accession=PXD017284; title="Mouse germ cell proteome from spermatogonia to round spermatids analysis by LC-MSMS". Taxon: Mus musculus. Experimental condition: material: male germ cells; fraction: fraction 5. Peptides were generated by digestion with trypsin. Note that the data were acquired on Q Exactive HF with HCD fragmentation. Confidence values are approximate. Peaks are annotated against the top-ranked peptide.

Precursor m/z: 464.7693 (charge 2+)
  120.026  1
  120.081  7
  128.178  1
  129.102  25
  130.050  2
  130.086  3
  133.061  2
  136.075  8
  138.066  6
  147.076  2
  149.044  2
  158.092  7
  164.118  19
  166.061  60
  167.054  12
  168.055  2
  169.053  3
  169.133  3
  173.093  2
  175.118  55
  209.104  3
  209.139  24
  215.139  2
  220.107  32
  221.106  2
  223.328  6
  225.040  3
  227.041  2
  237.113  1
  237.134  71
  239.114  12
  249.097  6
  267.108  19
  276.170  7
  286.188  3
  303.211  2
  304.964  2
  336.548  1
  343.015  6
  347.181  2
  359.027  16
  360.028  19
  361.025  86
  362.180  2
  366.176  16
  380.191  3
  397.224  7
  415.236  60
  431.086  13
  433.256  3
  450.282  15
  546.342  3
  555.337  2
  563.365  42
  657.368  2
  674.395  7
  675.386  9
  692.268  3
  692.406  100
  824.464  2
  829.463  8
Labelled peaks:
175.118 y(1)
303.211 y(2)
450.282 y(3)
563.365 y(4)
692.406 y(5)
829.463 y(6)
415.236 y(6)++
237.134 b(2)
366.176 b(3)
158.092 y(1)-NH3
286.188 y(2)-NH3
433.256 y(3)-NH3
546.342 y(4)-NH3
674.395 y(5)-H2O
675.386 y(5)-NH3
209.139 a(2)
239.114 internal HE-CO
249.097 internal HE-H2O
267.108 internal HE
276.170 internal FK
362.180 internal HEI-H2O
380.191 internal HEI
120.081 imm F
ID: VHEIFKR (prob. 99%)
Elemental formula: C43H69N13O10
Precursor error: -5.4 ppm
Matched intensity: 57%
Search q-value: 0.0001
Protein: DNA-directed RNA polymerase II subunit RPB1 (Polr2a, P08775)
Protein's organism: Mus musculus
Observed mass: 927.524 Da